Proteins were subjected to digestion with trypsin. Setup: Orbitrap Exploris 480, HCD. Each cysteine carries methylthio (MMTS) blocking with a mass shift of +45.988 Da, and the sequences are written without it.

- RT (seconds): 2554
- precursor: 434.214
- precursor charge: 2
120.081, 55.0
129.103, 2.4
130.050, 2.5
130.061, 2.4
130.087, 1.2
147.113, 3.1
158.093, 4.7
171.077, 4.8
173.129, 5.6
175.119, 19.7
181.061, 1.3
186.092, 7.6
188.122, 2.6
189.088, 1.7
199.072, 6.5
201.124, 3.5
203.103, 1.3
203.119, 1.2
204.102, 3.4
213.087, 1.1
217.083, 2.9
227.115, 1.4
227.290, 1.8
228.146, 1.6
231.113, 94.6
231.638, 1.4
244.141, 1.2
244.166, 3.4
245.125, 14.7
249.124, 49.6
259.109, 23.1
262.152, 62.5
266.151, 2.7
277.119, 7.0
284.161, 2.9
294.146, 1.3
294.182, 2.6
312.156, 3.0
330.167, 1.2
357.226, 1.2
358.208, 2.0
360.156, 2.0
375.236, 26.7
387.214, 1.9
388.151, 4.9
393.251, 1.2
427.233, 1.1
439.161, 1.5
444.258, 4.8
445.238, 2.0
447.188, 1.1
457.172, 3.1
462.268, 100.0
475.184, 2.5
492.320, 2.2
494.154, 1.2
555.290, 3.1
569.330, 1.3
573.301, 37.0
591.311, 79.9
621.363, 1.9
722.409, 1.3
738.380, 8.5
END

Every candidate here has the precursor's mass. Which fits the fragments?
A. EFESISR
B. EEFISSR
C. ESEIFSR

A fits best.

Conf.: near certain, 99%
Labelled peaks: 175.119 y1 | 262.152 y2 | 375.236 y3 | 462.268 y4 | 231.638 y4²⁺ | 591.311 y5 | 738.380 y6 | 277.119 b2 | 158.093 y1-NH3 | 244.141 y2-H2O | 245.125 y2-NH3 | 357.226 y3-H2O | 358.208 y3-NH3 | 444.258 y4-H2O | 445.238 y4-NH3 | 573.301 y5-H2O | 259.109 b2-H2O | 388.151 b3-H2O | 475.184 b4-H2O | 249.124 a2 | 173.129 internal-SI-CO | 189.088 internal-ES-CO | 199.072 internal-ES-H2O | 201.124 internal-SI | 217.083 internal-ES | 312.156 internal-ESI-H2O | 330.167 internal-ESI | 120.081 imm(F)